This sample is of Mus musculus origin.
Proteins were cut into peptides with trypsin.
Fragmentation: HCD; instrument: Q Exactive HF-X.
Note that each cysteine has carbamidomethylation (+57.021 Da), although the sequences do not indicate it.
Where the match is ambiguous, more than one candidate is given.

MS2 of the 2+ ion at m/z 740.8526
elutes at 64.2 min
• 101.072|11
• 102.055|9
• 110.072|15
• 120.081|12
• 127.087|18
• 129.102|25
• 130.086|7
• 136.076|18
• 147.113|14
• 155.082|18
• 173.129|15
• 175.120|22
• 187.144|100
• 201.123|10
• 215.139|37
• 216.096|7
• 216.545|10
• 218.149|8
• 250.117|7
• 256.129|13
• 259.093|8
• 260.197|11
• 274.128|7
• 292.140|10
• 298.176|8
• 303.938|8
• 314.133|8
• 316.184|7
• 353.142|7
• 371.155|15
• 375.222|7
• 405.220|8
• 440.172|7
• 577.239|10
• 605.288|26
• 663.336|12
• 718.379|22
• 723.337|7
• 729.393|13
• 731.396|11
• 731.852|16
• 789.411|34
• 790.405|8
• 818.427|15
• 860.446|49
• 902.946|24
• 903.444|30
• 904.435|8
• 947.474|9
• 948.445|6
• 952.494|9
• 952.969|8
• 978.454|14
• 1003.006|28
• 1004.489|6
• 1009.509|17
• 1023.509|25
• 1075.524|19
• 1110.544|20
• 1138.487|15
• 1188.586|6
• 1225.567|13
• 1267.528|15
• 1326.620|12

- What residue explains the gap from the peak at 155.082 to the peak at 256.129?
  With a residue mass of 101.048, threonine (T) matches the gap of 101.047.

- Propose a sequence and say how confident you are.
  - GPTDSYAAISEVDR (near certain)

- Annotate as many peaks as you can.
  m/z 102.055: Imm-E
m/z 127.087: a(2)
m/z 136.076: Imm-Y
m/z 155.082: b(2)
m/z 175.120: y(1)
m/z 256.129: b(3)
m/z 314.133: int. PTD
m/z 353.142: b(4)-H2O
m/z 371.155: b(4)
m/z 440.172: b(5)-H2O
m/z 605.288: y(5)
m/z 718.379: y(6)
m/z 731.852: parent-H2O^2
m/z 789.411: y(7)
m/z 860.446: y(8)
m/z 1023.509: y(9)
m/z 1110.544: y(10)
m/z 1225.567: y(11)
m/z 1326.620: y(12)

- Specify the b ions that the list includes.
  b2, b3 and b4.